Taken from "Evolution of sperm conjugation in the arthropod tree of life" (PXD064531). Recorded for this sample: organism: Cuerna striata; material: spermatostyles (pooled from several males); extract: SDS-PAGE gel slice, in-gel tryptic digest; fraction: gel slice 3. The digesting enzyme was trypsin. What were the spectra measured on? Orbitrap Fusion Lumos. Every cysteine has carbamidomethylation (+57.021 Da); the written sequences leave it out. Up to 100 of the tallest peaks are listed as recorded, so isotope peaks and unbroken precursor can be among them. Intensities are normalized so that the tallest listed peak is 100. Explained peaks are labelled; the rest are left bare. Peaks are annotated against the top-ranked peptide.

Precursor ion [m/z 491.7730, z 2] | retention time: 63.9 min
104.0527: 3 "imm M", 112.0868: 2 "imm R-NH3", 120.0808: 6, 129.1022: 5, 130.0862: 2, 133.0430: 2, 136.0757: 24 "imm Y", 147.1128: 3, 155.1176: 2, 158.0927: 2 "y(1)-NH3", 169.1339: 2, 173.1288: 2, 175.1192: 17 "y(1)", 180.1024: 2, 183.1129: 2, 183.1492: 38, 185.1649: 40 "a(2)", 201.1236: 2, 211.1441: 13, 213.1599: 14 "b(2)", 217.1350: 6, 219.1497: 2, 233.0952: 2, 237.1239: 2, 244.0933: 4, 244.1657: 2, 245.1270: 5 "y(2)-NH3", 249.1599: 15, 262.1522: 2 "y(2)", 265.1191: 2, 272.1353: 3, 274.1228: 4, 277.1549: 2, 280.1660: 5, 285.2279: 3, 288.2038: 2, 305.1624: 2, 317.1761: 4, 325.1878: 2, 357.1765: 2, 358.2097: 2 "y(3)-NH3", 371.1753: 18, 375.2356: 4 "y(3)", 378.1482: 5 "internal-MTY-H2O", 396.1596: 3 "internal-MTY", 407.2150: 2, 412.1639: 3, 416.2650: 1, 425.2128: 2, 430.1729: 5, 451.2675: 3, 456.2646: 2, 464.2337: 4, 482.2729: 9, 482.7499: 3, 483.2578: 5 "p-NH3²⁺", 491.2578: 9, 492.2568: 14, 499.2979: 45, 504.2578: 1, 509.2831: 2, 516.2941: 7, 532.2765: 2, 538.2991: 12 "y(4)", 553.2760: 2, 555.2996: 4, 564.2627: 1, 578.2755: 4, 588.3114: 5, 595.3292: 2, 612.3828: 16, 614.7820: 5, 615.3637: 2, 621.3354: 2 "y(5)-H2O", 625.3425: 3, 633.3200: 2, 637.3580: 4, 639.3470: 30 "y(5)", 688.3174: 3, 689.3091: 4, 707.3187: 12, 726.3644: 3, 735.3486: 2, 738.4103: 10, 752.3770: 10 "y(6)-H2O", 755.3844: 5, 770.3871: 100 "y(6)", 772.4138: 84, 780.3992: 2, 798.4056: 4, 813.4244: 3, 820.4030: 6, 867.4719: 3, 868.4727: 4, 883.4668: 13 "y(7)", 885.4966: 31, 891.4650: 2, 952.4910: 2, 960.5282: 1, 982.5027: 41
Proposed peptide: VIMTYLSR (prob. 99%)
Mods: none
Theoretical neutral mass: 981.5317 Da
Precursor mass error: -0.3 ppm
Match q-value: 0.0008
Measured neutral mass: 981.531 Da